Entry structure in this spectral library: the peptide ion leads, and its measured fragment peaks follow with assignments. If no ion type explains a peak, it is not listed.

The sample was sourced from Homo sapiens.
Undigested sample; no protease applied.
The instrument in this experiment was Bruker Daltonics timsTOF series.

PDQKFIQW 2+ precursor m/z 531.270
315.139 0.205 <y2-H2O>
341.134 0.179 <b3>
404.222 0.113 <int. QKF>
469.234 0.290 <b4>
519.252 0.310 <int. DQKF>
588.310 0.114 <a5>
598.293 0.381 <b5-H2O>
616.304 0.748 <b5>
701.388 0.408 <a6>
721.394 0.325 <y5>
729.386 1.000 <b6>
832.421 0.157 <y6-NH3>
840.434 0.253 <b7-NH3>
849.446 0.168 <y6>
857.449 0.889 <b7>
947.463 0.271 <y7-NH3>
964.485 0.489 <y7>
1061.544 0.709 <precursor>
Estimated probability: 0.99

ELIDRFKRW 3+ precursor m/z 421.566
361.196 0.109 <y2>
388.217 0.017 <y5-NH3^2+>
445.239 0.018 <y6-H2O^2+>
489.288 0.039 <y3>
501.776 0.011 <y7-H2O^2+>
529.806 0.020 <b8^2+>
558.811 0.026 <y8-NH3^2+>
609.334 0.018 <b5-H2O>
636.358 0.067 <y4>
757.401 0.010 <b6-NH3>
792.481 0.106 <y5>
890.461 0.130 <y6-NH3>
907.476 0.427 <y6>
1003.545 0.190 <y7-NH3>
1020.562 1.000 <y7>
1133.642 0.143 <y8>
Estimated probability: 0.99

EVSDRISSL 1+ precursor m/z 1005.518
559.273 0.044 <a5>
570.252 0.141 <b5-NH3>
575.344 0.245 <y5>
587.268 0.152 <b5>
672.370 0.048 <y6-H2O>
683.328 0.020 <b6-NH3>
700.354 0.062 <b6>
787.397 0.022 <b7>
874.421 0.119 <b8>
876.473 0.085 <y8>
987.503 1.000 <precursor-H2O>
Estimated probability: 0.99